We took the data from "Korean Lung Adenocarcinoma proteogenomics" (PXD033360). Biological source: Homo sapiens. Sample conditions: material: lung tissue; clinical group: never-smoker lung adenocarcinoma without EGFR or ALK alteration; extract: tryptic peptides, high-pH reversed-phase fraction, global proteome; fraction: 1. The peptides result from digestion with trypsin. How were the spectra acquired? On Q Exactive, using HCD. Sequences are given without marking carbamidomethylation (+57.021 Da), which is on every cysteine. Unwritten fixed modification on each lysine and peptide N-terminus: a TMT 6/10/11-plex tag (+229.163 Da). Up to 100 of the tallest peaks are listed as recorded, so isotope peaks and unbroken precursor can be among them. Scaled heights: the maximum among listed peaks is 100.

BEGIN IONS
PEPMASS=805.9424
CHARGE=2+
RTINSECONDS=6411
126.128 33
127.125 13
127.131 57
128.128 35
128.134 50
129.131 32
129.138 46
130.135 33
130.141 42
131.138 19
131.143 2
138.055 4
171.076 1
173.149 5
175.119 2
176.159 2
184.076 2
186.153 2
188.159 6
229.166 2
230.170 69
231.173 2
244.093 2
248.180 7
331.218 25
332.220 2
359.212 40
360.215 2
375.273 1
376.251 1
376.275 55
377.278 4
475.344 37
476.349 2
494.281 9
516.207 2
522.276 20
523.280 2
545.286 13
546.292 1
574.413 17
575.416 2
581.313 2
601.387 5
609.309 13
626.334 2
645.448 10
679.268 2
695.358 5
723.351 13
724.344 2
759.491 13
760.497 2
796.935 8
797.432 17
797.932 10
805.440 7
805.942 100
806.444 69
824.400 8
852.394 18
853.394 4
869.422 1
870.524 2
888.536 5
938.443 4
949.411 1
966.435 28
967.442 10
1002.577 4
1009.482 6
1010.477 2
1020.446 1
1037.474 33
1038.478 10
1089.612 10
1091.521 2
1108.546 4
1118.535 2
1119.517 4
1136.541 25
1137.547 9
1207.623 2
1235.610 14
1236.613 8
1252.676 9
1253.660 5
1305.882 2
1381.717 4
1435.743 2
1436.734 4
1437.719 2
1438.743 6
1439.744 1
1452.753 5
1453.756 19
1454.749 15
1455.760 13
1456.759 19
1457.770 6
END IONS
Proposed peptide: EYSNENAVVK
Confidence: near certain
Other contenders: -
Mods: only the fixed ones | Chemical formula: C65[13C]8H117N15[15N]2O23 | Monoisotopic mass: 1609.8717 Da | Bond coverage: 9 of 9 | From protein: Receptor-interacting serine/threonine-protein kinase 1 (RIPK1, Q13546) | Organism: Homo sapiens | Order taken from the database: none
Fragment annotation: reporter = 126.128, reporter = 127.125, reporter = 127.131, reporter = 128.128, reporter = 128.134, reporter = 129.131, reporter = 129.138, reporter = 130.135, reporter = 130.141, reporter = 131.138, reporter = 131.143, tag ion = 230.170, tag ion isotope = 231.173, internal-NE = 244.093, a1 = 331.218, a1 isotope = 332.220, b1 = 359.212, b1 isotope = 360.215, y1 = 376.275, y1 isotope = 377.278, y2 = 475.344, y2 isotope = 476.349, a2 = 494.281, b2 = 522.276, b2 isotope = 523.280, y3 = 574.413, y3 isotope = 575.416, a3 = 581.313, b3 = 609.309, y4 = 645.448, a4 = 695.358, b4 = 723.351, y5 = 759.491, y5 isotope = 760.497, parent-18^2+ = 796.935, parent-17^2+ = 797.432, parent-17^2+ isotope = 797.932, parent^2+ = 805.942, parent^2+ isotope = 806.444, a5 = 824.400, b5 = 852.394, b5 isotope = 853.394, y6-18 = 870.524, y6 = 888.536, a6 = 938.443, b6-17 = 949.411, b6 = 966.435, b6 isotope = 967.442, y7 = 1002.577, a7 = 1009.482, a7 isotope = 1010.477, b7-17 = 1020.446, b7 = 1037.474, b7 isotope = 1038.478, y8 = 1089.612, a8 = 1108.546, b8-18 = 1118.535, b8-17 = 1119.517, b8 = 1136.541, b8 isotope = 1137.547, a9 = 1207.623, b9 = 1235.610, b9 isotope = 1236.613, y9 = 1252.676